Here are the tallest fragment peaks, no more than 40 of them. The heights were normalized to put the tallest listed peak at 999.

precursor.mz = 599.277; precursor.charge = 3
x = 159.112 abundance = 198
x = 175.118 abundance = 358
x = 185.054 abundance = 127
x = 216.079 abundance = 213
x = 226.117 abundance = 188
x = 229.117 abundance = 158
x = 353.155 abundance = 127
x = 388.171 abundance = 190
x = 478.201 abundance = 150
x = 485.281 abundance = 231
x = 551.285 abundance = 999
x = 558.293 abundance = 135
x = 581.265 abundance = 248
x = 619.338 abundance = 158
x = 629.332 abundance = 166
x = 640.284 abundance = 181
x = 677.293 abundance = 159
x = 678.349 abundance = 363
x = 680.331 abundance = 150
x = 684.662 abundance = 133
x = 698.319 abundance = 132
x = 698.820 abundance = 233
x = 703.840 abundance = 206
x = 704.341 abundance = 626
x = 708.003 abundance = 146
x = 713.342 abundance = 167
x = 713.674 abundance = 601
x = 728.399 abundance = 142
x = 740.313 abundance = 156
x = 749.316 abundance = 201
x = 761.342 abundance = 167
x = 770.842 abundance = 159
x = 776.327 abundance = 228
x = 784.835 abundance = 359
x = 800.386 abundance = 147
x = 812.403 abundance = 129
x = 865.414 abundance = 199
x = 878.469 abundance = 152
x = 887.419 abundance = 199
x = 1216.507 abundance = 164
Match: RLEAESGGSSSPTMC(cam)AR [60%]
Measured neutral mass: 1794.809 Da
Marked peaks: 175.118 y1, 800.386 b8, 887.419 b9

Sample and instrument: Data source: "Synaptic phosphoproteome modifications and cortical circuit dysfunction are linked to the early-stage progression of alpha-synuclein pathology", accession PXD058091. Sample origin: Mus musculus. Recorded for this sample: strain: C57; material: sensorimotor cortex homogenate; treatment: alpha-synuclein preformed fibrils; time: 3 months post-injection; extract: phosphopeptide enrichment (PolyMAC). Proteolysis was carried out with trypsin. MS/MS on Orbitrap Fusion Lumos, fragmentation by HCD.